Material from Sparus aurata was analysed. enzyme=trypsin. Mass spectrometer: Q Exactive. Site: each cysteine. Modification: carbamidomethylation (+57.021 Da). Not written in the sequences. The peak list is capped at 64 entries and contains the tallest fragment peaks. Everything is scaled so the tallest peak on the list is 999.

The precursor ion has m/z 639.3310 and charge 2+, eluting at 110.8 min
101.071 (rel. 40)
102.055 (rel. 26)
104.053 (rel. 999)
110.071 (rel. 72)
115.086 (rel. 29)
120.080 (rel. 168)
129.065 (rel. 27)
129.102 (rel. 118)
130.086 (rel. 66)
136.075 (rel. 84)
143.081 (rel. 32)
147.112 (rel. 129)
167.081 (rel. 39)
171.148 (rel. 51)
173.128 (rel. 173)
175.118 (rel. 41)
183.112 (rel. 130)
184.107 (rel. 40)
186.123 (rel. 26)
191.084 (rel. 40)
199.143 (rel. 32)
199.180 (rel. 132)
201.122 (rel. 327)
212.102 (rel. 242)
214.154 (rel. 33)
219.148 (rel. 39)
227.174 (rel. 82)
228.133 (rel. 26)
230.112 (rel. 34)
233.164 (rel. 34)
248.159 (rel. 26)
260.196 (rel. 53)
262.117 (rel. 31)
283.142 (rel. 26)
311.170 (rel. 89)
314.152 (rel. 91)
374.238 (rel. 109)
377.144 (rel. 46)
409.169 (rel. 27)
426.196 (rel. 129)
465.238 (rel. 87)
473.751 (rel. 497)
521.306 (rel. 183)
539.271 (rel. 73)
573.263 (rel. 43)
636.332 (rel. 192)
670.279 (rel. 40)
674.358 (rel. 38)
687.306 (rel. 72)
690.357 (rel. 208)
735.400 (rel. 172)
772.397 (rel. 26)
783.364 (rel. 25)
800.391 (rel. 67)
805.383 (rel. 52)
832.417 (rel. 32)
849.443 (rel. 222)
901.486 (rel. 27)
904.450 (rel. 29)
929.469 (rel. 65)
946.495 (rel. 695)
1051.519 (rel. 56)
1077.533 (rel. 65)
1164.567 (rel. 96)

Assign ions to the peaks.
147.112 y1 +K, 260.196 y2 +L, 374.238 y3 +N, 521.306 y4 +F, 636.332 y5 +D, 735.400 y6 +V, 849.443 y7 +N, 946.495 y8 +P, 473.751 y8(2+), 1077.533 y9 +M, 539.271 y9(2+), 1164.567 y10 +S, 201.122 b2 +IS, 129.102 y1-H2O, 130.086 y1-NH3, 832.417 y7-NH3, 929.469 y8-NH3, 465.238 y8-NH3(2+), 183.112 b2-H2O, 314.152 b3-H2O, 173.128 a2, 184.107 internal-PN-CO, 212.102 internal-PN, 228.133 internal-NL, 262.117 internal-FN, 311.170 internal-PNV, 377.144 internal-DFN, 426.196 internal-PNVD, 573.263 internal-PNVDF, 687.306 internal-PNVDFN, 104.053 immonium M, 120.080 immonium F

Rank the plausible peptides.
ISMPNVDFNLK - very high

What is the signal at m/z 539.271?
The peak at m/z 539.271 comes from y9(2+), that is, the last 9 residues (MPNVDFNLK), charge 2+.

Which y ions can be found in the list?
y1, y2, y3, y4, y5, y6, y7, y8, y9 and y10.

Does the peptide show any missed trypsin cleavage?
Missed cleavages: none.

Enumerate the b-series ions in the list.
b2.